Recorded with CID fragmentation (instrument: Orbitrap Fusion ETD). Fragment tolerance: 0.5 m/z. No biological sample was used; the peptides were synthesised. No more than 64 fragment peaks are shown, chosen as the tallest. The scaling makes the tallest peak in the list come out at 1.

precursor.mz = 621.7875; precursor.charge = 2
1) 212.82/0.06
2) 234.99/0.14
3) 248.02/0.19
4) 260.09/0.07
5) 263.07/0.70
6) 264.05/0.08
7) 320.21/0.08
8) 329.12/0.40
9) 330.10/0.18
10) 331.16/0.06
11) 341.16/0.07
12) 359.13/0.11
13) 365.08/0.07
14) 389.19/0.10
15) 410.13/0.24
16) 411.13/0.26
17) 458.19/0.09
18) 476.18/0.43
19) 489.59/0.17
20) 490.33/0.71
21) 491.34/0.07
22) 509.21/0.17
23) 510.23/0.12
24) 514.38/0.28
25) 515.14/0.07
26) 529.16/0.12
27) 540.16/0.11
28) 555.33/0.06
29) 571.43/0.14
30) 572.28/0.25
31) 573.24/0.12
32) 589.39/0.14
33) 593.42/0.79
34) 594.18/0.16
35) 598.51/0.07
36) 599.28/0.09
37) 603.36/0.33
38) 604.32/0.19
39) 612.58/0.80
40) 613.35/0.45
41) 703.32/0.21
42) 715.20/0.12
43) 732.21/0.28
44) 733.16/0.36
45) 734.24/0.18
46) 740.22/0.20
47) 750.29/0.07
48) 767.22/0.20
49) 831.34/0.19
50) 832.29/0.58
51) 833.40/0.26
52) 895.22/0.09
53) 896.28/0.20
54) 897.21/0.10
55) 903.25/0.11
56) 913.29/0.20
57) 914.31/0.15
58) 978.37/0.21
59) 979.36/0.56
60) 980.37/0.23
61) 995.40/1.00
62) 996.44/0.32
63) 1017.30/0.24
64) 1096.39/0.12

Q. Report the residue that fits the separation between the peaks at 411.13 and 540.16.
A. The match is glutamate (E): gap 129.03, residue mass 129.04.

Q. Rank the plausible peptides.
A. {"SC[Carbamidomethyl]YENISELK": 0.99}

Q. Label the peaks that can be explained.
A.
260.09,y2
389.19,y3
476.18,y4
589.39,y5
703.32,y6
832.29,y7
995.40,y8
248.02,b2
411.13,b3
540.16,b4
767.22,b6
1096.39,b9
458.19,y4-H2O
572.28,y5-NH3
978.37,y8-NH3
750.29,b6-NH3
612.58,parent-H2O^2
573.24,y5-NH3 iso1
833.40,y7 iso1
996.44,y8 iso1

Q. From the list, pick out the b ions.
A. b2, b3, b4, b6 and b9.

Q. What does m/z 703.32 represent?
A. The m/z 703.32 peak is y6, meaning the last 6 residues (NISELK), charge 1+.